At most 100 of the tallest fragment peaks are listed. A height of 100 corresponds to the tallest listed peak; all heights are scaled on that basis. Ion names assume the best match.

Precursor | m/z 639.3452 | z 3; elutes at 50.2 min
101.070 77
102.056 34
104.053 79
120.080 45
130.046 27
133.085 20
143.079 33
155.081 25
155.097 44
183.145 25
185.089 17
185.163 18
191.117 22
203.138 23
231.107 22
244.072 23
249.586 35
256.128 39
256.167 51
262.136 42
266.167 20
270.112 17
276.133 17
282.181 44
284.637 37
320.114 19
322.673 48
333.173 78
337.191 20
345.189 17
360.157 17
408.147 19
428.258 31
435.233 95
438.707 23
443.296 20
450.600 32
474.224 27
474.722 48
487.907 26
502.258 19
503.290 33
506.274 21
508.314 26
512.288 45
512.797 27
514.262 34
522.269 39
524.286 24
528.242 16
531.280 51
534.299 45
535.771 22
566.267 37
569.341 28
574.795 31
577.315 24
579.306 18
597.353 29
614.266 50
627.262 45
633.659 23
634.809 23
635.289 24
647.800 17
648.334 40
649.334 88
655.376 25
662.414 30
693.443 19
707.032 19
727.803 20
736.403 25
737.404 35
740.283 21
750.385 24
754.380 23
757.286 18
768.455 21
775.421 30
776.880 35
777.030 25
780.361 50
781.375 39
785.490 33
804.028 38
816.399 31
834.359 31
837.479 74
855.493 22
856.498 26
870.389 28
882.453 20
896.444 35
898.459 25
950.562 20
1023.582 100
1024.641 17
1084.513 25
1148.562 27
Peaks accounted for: 104.053 is M immonium | 120.080 is F immonium | 256.128 is int(SPA) | 282.181 is int(PAL) | 360.157 is int(LMD) | 435.233 is y3 | 438.707 is y7-NH3²⁺ | 522.269 is y9-H2O²⁺ | 524.286 is b5-H2O | 528.242 is int(PALMD) | 531.280 is y9²⁺ | 534.299 is y4 | 566.267 is y10-NH3²⁺ | 574.795 is y10²⁺ | 633.659 is p-NH3³⁺ | 649.334 is y5 | 655.376 is b6 | 736.403 is y13²⁺ | 768.455 is b7 | 780.361 is y6 | 837.479 is b8-H2O | 855.493 is b8 | 1023.582 is b10 | 1148.562 is y10
Proposed sequence: FPSLPILSPALMDVPYR (0.90)
Formula: C91H142N20O23S | Calculated mass: 1915.0277 Da | Error: -7.3 ppm | Bond coverage: 9 of 16 | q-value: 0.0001 | Organism: Homo sapiens | Order not fixed by the main ion series: F1-L4, P5-I6, P9-A10, P15-R17

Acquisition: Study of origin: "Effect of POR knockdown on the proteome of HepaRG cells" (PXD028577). Species: Homo sapiens. Proteomic effects of CRISPR/Cas9-mediated POR knockdown in the human hepatic cell line HepaRG were studied. Two independent POR knockdown lines were compared with a vector control line using label-free LC-MS/MS, with three biological replicates each. Experimental condition: strain: HepaRG; material: differentiated HepaRG cells. Cleaved with trypsin. The instrument used was 6550 iFunnel Q-TOF LC/MS.